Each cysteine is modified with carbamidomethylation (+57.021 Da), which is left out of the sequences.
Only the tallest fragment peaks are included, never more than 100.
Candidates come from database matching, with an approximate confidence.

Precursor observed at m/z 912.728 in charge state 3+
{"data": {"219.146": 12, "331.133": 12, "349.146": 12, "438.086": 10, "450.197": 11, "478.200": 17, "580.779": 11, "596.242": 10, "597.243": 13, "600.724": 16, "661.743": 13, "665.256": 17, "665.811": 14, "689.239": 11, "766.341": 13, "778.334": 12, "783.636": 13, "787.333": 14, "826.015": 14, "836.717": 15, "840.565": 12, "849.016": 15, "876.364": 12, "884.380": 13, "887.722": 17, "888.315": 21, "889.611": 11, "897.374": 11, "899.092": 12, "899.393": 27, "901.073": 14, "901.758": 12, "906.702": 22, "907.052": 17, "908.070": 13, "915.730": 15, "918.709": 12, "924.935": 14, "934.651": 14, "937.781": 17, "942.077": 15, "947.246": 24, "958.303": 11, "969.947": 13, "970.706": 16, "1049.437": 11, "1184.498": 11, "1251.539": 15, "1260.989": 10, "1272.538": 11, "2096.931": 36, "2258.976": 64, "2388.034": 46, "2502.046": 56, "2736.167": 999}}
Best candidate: SFNEYCSFVASDKGHDESQEMLR
Reliability: low
Measured neutral mass: 2735.162 Da
Assignments: 331.133 (b3-H2O), 349.146 (b3), 450.197 (a4), 478.200 (b4), 766.341 (y13++), 888.315 (b7), 907.052 (precursor-NH3+++), 924.935 (y16++), 1184.498 (y10-NH3), 1251.539 (y21++), 1272.538 (b22-H2O++), 2258.976 (y19), 2388.034 (y20), 2502.046 (y21), 2736.167 (precursor)

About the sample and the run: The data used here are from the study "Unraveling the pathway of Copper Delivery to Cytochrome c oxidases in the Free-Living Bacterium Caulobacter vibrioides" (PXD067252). The analysed material came from Caulobacter vibrioides NA1000. Sample details: strain: NA1000; material: whole cells. Cleavage enzyme: trypsin. Spectra from timsTOF Pro.